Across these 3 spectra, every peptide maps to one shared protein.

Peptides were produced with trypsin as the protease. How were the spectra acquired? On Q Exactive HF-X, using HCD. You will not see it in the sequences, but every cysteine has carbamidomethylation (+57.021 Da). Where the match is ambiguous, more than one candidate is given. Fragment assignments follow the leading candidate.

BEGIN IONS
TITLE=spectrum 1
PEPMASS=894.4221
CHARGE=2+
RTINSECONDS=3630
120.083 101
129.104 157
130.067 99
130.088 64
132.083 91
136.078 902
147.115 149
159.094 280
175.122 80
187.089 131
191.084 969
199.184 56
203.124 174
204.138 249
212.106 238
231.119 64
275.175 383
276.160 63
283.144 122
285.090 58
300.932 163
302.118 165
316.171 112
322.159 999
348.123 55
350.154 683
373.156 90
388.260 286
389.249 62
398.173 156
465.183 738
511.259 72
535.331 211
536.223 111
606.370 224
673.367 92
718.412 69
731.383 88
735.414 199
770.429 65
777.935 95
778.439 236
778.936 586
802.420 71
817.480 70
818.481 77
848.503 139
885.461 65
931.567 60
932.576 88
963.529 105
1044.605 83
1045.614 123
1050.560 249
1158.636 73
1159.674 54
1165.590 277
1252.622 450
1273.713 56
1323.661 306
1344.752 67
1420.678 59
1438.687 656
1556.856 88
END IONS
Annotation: 147.115 y1 | 204.138 y2 | 275.175 y3 | 388.260 y4 | 535.331 y5 | 606.370 y6 | 735.414 y7 | 848.503 y8 | 963.529 y9 | 1050.560 y10 | 1165.590 y11 | 1252.622 y12 | 1323.661 y13 | 1438.687 y14 | 350.154 b2 | 465.183 b3 | 536.223 b4 | 129.104 y1-H2O | 130.088 y1-NH3 | 1420.678 y14-H2O | 322.159 a2 | 302.118 int. WD | 373.156 int. WDA | 120.083 immonium F | 136.078 immonium Y | 159.094 immonium W
Peptide: YWDASDSDIEAFLAGK (firm, 99%)

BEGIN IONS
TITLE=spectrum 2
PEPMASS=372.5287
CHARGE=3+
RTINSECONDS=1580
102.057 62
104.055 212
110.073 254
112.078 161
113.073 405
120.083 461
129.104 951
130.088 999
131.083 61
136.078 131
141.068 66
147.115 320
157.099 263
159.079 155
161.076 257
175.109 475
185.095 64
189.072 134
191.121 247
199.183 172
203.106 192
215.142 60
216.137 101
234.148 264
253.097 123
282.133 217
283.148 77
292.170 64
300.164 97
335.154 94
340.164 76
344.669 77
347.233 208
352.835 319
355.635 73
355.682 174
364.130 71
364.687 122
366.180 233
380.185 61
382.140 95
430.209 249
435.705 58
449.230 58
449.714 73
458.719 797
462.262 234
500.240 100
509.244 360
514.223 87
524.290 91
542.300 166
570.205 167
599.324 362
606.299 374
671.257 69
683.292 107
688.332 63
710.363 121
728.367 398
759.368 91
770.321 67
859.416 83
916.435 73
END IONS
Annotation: 147.115 y1 | 509.244 y4 | 606.299 y5 | 449.230 y7++ | 130.088 y1-NH3 | 191.121 a2 | 104.055 immonium M | 120.083 immonium F | 136.078 immonium Y
Peptide: AFYKPNM(ox)TK (firm, 98%)

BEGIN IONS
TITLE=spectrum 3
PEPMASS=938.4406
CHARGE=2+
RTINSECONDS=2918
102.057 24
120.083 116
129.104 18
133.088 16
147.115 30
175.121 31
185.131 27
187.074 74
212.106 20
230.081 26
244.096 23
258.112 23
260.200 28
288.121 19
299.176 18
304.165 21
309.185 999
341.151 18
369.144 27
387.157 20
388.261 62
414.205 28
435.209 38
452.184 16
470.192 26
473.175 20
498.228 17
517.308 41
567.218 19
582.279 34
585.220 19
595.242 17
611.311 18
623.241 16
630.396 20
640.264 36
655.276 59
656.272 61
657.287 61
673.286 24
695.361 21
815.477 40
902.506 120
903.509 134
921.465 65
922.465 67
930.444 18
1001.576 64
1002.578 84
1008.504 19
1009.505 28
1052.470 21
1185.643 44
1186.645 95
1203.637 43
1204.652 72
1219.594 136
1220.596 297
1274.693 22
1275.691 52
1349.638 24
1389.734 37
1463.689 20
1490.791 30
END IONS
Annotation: 175.121 y1 | 304.165 y2 | 435.209 y3 | 582.279 y4 | 695.361 y5 | 921.465 y7 | 1008.504 y8 | 1219.594 y10 | 185.131 b2 | 299.176 b3 | 414.205 b4 | 657.287 b6 | 1052.470 b10 | 640.264 b6-NH3 | 102.057 immonium E | 120.083 immonium F | 922.465 y7 13C
Peptide: LANDNEPNSPELFMER (firm, 99%)

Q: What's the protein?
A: HD domain-containing protein (RAK27_15590, A0AAW9JWT6, Carnobacterium maltaromaticum).

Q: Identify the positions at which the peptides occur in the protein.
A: YWDASDSDIEAFLAGK (50-65), LANDNEPNSPELFMER (89-104), AFYKPNMTK (308-316).

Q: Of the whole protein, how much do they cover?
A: 13%, that is 41 of 327 residues.